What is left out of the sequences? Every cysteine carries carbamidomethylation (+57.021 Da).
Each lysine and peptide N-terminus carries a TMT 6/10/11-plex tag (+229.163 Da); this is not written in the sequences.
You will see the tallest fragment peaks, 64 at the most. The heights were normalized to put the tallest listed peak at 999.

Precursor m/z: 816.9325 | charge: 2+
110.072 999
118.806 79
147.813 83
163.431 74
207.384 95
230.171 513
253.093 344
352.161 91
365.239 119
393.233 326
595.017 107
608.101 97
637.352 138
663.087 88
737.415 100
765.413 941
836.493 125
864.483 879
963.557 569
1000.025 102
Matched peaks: imm H 110.072 | b4 765.413 | b5 864.483 | b6 963.557 | whole tag 230.171 | int HD 253.093 | b1 393.233 | b3 637.352 | a1 365.239 | a4 737.415 | int VHD 352.161
Suggested sequence: YPFQVVHDANTL
P(correct): 80%
Neutral mass: 1631.850 Da

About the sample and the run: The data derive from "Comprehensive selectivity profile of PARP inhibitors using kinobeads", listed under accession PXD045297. Origin (species): Homo sapiens. Sample conditions: material: lysate mix of HEK293, K-562, HepG2 cells and placenta; method: kinobeads pull-down, TMT labelled. The proteins underwent trypsin digestion.